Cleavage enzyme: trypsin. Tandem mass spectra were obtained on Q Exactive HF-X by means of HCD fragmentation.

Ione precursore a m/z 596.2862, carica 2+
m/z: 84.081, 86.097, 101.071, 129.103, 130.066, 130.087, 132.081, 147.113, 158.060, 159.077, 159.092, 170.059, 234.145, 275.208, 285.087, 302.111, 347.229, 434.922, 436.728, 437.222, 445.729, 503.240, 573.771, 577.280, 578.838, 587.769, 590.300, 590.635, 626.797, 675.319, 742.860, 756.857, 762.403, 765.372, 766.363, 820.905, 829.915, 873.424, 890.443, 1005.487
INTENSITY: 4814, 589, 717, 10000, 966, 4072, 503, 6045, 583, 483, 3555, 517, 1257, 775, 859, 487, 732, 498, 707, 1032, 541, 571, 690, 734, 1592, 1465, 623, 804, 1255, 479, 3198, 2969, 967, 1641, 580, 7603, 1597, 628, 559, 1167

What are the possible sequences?
WDQGKDDLSK (99%)

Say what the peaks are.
{"Imm-K-NH3": 84.08, "Imm-L/I": 86.10, "Imm-Q": 101.07, "y1-H2O": 129.10, "y1-NH3": 130.09, "y1": 147.11, "Imm-W": 159.09, "y2": 234.15, "b2": 302.11, "y3": 347.23, "y8-H2O++": 436.73, "y8-NH3++": 437.22, "y8++": 445.73, "y9++": 503.24, "y5": 577.28, "precursor-NH3++": 587.77, "y7": 762.40, "y8-NH3": 873.42, "y8": 890.44, "y9": 1005.49}

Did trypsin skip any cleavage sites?
Cleavage did not occur after K5; the total is 1.

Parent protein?
ATP synthase subunit b, chloroplastic (atpF, D1J795), residues 102 to 111.

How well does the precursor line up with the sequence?
The calculated m/z equals 596.2857; accordingly, the error equals +0.9 ppm.